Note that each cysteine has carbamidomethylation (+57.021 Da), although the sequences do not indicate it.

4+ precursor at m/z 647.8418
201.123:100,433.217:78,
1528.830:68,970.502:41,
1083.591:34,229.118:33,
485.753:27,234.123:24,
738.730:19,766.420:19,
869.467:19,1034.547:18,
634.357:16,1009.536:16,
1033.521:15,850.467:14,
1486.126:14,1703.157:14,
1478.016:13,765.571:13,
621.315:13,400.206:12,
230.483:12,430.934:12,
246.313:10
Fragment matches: 201.123 -> a2, 1528.830 -> y14, 970.502 -> y8, 1083.591 -> y9, 229.118 -> b2, 485.753 -> y8^2+, 869.467 -> y7, 634.357 -> y11^2+
Top candidate: DIFPVGSSSGLGGFALLTSDNKLHR
Est. probability: 90%
Theoretical neutral mass: 2587.3395 Da
Bond coverage: 6 of 24
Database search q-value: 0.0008
Protein: DUF4861 domain-containing protein (SAMN05444388_11299, A0A1M5TZ31)
Residues: 213-237
Stretches of unproven order: D1-I2, F3-L11, G12-F14, A15-L16, S19-R25

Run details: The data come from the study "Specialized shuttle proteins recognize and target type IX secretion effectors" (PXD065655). organism=Flavobacterium johnsoniae. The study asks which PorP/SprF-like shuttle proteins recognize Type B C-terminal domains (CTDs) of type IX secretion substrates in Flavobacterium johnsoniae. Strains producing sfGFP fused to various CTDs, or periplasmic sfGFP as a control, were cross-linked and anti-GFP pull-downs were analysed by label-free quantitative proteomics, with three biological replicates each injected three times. The sample: strain: CJ1827 (streptomycin-resistant derivative of ATCC 17061); material: cell lysate; medium: Casitone Yeast Extract (CYE); extract: anti-GFP co-immunoprecipitation after DSSO cross-linking. The sample was digested using trypsin. Run on Q Exactive Plus. Note that fragments of known charge are reported as if singly charged.